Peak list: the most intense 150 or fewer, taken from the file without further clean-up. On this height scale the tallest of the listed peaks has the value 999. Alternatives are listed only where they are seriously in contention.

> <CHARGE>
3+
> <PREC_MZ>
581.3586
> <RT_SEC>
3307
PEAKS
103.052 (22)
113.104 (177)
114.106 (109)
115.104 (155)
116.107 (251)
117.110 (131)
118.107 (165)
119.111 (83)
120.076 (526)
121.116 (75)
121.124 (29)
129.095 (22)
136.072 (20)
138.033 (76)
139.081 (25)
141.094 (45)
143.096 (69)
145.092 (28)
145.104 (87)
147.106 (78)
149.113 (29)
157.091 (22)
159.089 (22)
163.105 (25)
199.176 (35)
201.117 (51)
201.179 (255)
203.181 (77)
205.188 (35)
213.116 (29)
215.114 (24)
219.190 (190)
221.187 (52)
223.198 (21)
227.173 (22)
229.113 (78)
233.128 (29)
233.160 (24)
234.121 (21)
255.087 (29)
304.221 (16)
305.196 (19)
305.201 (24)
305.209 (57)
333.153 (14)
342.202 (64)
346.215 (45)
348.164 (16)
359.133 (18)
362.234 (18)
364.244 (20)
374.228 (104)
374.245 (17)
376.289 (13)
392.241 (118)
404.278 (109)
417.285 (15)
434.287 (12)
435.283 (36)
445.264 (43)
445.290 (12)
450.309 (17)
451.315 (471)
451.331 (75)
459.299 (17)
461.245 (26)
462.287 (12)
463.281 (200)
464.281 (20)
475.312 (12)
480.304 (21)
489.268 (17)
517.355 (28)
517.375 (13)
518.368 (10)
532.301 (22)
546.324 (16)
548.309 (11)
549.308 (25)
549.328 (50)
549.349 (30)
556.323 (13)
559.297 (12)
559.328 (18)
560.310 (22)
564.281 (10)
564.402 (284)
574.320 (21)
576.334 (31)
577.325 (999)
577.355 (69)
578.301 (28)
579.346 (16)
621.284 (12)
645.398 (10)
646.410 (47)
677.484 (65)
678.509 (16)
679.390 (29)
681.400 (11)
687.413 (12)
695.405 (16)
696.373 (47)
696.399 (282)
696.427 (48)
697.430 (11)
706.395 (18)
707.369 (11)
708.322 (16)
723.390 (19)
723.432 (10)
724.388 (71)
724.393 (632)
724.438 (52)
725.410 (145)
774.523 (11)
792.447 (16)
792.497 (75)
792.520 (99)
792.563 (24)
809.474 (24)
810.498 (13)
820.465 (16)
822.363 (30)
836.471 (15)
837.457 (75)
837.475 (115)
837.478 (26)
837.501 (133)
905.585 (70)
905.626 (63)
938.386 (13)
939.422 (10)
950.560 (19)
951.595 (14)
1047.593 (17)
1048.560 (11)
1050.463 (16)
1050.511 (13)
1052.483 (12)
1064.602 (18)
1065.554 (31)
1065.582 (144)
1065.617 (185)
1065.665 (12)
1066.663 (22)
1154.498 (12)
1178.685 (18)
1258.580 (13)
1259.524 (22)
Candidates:
#1 (itraq8)-SANFILDLLK(itraq8): 0.99
Mods: an iTRAQ 8-plex tag on the N-terminus and an iTRAQ 8-plex tag on K10
Chemical formula: C67[13C]14H136N18[15N]2O21
Precursor error: -3.4 ppm
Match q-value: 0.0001
Source protein: 60S ribosomal protein L17-2 (Ahy_A03g015020, A0A445DZ76)
Protein positions: 80-89
Order not fixed by the main ion series: none
Assigned peaks: b3 (577.325), b4 (724.393), y1 (451.315), y2 (564.402), a4 (696.399), reporter (116.107), b2 (463.281), reporter (113.104), reporter (118.107), reporter (115.104), b7 (1065.582), reporter (117.110), b1 (392.241), reporter (114.106), y4 (792.520), reporter (119.111), reporter (121.116), y5 (905.585), y3 (677.484), int(ILD) (342.202), a3 (549.328), b2-H2O (445.264), a2 (435.283), b5 (837.478), a1 (364.244), b2 isotope (464.281), b6 (950.560), b8 (1178.685), int(FIL) (374.245), int(FILD) (489.268), int(ANF) (333.153), y1-NH3 (434.287), b7-NH3 (1048.560), b4-NH3 (707.369)

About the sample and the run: Sample organism: Arachis hypogaea. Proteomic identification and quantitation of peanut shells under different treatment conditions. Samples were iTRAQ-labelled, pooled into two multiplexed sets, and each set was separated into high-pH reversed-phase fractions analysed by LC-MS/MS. Sample details: run type: fraction series; material: shell; extract: high-pH reversed-phase peptide fraction; itraq channels: mixed treatment conditions. The protease here was trypsin. Note that the instrument was TripleTOF 5600.